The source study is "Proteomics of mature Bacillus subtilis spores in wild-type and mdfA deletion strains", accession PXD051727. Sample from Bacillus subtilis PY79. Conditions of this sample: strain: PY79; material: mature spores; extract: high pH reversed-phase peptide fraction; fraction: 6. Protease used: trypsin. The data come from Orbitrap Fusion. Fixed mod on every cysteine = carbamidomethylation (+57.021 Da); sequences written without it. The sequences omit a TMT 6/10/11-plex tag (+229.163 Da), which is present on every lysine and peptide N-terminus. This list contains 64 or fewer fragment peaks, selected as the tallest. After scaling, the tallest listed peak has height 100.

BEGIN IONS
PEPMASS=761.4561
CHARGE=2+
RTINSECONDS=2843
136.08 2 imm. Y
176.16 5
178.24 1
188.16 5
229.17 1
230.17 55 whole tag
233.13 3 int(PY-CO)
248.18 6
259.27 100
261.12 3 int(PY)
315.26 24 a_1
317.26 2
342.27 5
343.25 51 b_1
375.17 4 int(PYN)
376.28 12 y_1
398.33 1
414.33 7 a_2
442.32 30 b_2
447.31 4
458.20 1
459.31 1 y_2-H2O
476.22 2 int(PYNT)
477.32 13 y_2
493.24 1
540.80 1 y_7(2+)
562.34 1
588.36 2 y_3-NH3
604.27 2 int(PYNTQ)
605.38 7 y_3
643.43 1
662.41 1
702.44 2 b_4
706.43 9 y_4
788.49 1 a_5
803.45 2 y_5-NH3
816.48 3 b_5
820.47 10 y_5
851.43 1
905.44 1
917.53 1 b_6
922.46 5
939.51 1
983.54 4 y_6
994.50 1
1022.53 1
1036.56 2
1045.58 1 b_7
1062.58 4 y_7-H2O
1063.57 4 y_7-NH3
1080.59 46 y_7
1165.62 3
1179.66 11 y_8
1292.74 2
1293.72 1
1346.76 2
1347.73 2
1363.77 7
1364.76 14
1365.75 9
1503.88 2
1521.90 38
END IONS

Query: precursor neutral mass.
The calculation (m/z − 1.00728) × 2 returns 1520.898 Da.

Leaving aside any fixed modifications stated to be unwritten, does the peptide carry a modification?
Negative.

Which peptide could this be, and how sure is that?
IVPYNTQTK (confidence 0.99)

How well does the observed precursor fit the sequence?
Computed m/z 761.4557, giving +0.5 ppm error.

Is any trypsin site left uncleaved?
No missed sites.

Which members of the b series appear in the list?
b1, b2, b4, b5, b6 and b7.

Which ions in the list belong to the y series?
y1, y2, y3, y4, y5, y6, y7 and y8.